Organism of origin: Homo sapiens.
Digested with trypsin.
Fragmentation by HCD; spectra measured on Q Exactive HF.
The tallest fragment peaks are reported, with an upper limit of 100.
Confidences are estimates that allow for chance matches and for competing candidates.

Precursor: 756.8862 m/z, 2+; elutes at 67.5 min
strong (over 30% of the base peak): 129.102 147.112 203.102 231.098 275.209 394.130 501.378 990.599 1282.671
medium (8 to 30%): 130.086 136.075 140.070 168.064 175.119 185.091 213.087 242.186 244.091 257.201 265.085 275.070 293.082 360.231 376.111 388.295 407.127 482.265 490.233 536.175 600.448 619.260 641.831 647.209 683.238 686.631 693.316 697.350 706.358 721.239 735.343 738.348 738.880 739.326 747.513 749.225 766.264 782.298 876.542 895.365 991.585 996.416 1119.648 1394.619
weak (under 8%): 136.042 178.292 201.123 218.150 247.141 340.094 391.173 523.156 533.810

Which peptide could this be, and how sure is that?
TEM[+31.9898]ENEFVLIKK
How sure: 0.90

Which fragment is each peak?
{"y1-H2O": 129.102, "y1-NH3": 130.086, "y1": 147.112, "a2": 203.102, "b2-H2O": 213.087, "b2": 231.098, "int IK": 242.186, "int EN": 244.091, "int EM[+31.9898]-CO": 265.085, "int EM[+31.9898]-H2O": 275.070, "y2": 275.209, "int EM[+31.9898]": 293.082, "int FVL": 360.231, "b3-H2O": 376.111, "y3": 388.295, "b3": 394.130, "int NEFV": 490.233, "y4": 501.378, "y5": 600.448, "y10^2": 641.831, "y11-H2O^2": 697.350, "y11^2": 706.358, "y6": 747.513, "b6-NH3": 749.225, "b6": 766.264, "y7": 876.542, "y8": 990.599, "y9": 1119.648, "y10": 1282.671}